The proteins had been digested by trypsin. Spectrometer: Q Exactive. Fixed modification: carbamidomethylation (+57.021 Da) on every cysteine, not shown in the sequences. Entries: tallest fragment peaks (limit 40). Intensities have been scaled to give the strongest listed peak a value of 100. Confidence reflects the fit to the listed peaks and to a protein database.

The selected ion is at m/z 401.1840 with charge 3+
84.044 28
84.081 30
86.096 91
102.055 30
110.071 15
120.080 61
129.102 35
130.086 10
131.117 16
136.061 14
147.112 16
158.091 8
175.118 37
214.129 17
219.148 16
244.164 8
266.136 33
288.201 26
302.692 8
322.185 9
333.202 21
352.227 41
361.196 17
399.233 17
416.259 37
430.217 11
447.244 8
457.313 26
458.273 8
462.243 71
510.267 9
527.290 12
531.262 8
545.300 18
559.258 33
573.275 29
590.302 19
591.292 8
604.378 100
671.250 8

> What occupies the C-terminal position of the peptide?
It is arginine (R).

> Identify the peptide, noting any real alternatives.
RGFS(ph)EEQLR
How sure: 0.99

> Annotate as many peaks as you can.
* 84.044 = E-H2O immonium
* 86.096 = L/I immonium
* 102.055 = E immonium
* 120.080 = F immonium
* 158.091 = y1-NH3
* 175.118 = y1
* 214.129 = b2
* 288.201 = y2
* 333.202 = a3
* 361.196 = b3
* 399.233 = y3-NH3
* 416.259 = y3
* 430.217 = b4-H3PO4
* 527.290 = y4-H2O
* 545.300 = y4
* 559.258 = b5-H3PO4

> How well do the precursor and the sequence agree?
Calculated m/z: 401.1836; error: +1.1 ppm.

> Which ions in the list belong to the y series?
y1, y2, y3 and y4.

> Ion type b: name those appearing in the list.
b2 and b3.

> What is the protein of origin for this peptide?
Transgelin-3 (Tagln3, P37805, Rattus norvegicus), residues 160 to 168 (not unique: other genes encoding it, 2).